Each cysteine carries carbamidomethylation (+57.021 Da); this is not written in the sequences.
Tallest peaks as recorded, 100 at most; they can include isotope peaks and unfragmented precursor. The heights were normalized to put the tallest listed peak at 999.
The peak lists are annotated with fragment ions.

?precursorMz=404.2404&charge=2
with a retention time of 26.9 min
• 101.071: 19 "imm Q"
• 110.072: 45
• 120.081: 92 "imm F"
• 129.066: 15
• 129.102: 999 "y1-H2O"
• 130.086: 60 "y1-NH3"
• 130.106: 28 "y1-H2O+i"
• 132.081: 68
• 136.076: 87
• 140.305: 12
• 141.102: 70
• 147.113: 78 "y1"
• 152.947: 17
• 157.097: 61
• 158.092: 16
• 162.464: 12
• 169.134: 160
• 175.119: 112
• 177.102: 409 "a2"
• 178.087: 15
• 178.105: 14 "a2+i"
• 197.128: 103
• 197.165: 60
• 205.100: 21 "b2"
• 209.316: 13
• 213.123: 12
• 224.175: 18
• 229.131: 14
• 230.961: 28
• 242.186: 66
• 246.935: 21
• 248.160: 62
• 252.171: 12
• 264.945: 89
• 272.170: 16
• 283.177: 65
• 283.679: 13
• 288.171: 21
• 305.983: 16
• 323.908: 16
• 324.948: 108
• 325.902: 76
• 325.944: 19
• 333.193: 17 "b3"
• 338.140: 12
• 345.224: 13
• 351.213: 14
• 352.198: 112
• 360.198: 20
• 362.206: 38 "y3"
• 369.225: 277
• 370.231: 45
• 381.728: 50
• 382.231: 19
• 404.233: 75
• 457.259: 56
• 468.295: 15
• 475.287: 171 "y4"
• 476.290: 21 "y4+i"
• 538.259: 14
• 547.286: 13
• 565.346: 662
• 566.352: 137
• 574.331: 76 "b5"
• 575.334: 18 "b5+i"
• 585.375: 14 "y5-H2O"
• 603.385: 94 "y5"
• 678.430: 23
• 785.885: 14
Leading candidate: GFKIQSK
Match confidence: highly likely, 95%
Modifications: none
Formula: C37H62N10O10
Cleavages seen: 5 of 6
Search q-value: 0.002
Protein match: Zinc finger protein 770 (ZNF770, Q6IQ21)
Protein's organism: Homo sapiens
Observed mass: 806.466 Da
Likely also present: KIPVPPR, charge 2, m/z 403.77; its peaks: 175.119 is y1, 242.186 is b2, 369.225 is y3, 468.295 is y4, 565.346 is y5, 678.430 is y6

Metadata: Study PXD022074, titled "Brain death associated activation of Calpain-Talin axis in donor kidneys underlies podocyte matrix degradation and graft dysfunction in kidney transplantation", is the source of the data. The sample was obtained from Homo sapiens. Recorded for this sample: run type: fraction series; material: kidney cortex biopsy, pooled; fraction: gel slice 13. The protease here was trypsin. Which instrument? Q Exactive HF.